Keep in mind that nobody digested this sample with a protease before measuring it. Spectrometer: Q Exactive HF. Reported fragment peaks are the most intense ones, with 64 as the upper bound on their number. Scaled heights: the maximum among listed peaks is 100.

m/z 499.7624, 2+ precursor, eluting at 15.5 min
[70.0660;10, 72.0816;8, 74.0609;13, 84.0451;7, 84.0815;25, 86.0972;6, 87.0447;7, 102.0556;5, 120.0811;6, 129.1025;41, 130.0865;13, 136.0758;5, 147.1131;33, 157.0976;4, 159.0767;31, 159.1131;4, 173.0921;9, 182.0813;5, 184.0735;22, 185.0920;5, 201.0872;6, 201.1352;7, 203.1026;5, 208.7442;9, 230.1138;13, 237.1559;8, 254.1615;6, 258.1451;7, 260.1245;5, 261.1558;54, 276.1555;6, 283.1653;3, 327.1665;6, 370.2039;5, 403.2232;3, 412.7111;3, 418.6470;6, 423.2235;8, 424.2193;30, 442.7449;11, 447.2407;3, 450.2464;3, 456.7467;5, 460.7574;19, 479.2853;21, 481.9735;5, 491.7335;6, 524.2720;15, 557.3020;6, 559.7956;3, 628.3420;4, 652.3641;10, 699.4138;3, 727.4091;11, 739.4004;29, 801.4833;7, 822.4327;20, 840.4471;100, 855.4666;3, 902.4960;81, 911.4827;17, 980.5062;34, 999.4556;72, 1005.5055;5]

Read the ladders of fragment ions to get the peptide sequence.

From precursor m/z 499.7624 and charge 2+, the neutral mass comes to 997.510 Da.

Start at 19.018 (water plus a proton) and follow the y series from the C-terminus:
y1 147.1131: +128.0953 = K
y2 276.1555: +129.0424 = E
y3 423.2235: +147.0680 = F
y4 524.2720: +101.0485 = T
y5 652.3641: +128.0921 = K
y6 739.4004: +87.0363 = S
y7 840.4471: +101.0467 = T
y8 911.4827: +71.0356 = A
From: last y ion; to: whole peptide (MH+); difference: 87.03 = S

We read the b series from the N-terminus, starting from a proton (1.007):
b2 159.0767: +158.0694 = a gap that may be A + S, or G + T (this step gives no order)
b3 260.1245: +101.0478 = T

Record: peptide SATSKTFEK, matched; mass 997.508 Da, calculated.

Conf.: high, 99%
Fragment assignments:
  74.06 T immonium
  84.05 E-H2O immonium
  84.08 K-NH3 immonium
  102.06 E immonium
  120.08 F immonium
  129.10 y1-H2O
  130.09 y1-NH3
  147.11 y1
  159.08 b2
  258.15 y2-H2O
  260.12 b3
  276.16 y2
  370.20 y6++
  423.22 y3
  447.24 y8-H2O++
  524.27 y4
  652.36 y5
  739.40 y6
  822.43 y7-H2O
  840.45 y7
  911.48 y8